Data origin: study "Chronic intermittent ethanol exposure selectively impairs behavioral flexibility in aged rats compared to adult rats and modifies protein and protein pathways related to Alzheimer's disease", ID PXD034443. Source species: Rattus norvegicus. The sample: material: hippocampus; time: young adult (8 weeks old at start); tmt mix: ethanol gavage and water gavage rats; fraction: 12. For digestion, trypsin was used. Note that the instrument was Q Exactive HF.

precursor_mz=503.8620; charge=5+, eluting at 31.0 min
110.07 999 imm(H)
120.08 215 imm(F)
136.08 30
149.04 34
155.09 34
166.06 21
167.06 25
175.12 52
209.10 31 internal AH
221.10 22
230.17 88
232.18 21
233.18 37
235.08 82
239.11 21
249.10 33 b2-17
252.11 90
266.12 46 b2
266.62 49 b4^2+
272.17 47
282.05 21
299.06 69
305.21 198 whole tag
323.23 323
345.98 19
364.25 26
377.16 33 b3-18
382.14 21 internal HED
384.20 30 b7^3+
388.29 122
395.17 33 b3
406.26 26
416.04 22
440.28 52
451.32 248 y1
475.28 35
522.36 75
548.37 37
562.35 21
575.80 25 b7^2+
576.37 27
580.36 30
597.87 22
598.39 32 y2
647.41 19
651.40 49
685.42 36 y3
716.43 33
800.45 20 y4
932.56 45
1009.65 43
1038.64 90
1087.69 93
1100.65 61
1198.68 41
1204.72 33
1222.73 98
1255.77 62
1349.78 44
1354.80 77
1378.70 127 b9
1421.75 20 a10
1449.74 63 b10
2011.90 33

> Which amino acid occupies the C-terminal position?
It is lysine (K).

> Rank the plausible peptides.
HQEHK(+304.21)GEIDAHEDSFK(+304.21), probability 99%

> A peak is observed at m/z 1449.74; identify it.
What appears at m/z 1449.74 is b10, namely the first 10 residues (HQEHKGEIDA), charge 1+.